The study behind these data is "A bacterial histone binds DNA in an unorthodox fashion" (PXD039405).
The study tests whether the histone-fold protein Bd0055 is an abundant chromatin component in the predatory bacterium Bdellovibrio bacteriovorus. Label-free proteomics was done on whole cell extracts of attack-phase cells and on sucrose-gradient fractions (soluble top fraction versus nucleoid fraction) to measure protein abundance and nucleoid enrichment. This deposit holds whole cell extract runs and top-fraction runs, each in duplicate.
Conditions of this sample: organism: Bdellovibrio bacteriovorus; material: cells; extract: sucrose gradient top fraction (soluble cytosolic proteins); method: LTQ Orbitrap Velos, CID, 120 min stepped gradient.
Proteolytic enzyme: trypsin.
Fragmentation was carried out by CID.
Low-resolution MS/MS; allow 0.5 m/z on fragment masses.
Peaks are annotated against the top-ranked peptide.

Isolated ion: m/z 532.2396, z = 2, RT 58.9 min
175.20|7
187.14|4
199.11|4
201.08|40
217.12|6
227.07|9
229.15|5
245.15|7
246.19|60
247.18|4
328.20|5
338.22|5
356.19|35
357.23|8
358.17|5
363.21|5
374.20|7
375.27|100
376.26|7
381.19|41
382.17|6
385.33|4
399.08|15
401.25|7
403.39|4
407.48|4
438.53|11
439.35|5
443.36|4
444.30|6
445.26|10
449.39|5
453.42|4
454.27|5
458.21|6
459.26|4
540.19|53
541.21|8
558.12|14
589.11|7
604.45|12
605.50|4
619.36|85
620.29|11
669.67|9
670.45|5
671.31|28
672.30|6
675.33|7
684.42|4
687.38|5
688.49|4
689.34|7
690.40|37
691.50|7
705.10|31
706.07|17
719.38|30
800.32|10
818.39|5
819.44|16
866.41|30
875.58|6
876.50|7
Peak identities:
* 175.20 = y1 +R
* 246.19 = y2 +A
* 375.27 = y3 +E
* 619.36 = y5 +LM
* 690.40 = y6 +A
* 819.44 = y7 +E
* 245.15 = b2 +ED
* 374.20 = b3 +E
* 445.26 = b4 +A
* 689.34 = b6 +LM
* 818.39 = b7 +E
* 229.15 = y2-NH3
* 227.07 = b2-H2O
* 356.19 = b3-H2O
* 540.19 = b5-H2O
* 671.31 = b6-H2O
* 800.32 = b7-H2O
* 217.12 = a2
* 376.26 = y3 isotope
* 541.21 = b5-H2O isotope
* 620.29 = y5 isotope
* 691.50 = y6 isotope
Suggested sequence: EDEALMEAR, 0.99
Mods: none; Theoretical neutral mass: 1062.4652 Da; Error: -0.5 ppm; Intensity explained: 56%; Backbone bonds with an ion: 6 of 8; Measured neutral mass: 1062.465 Da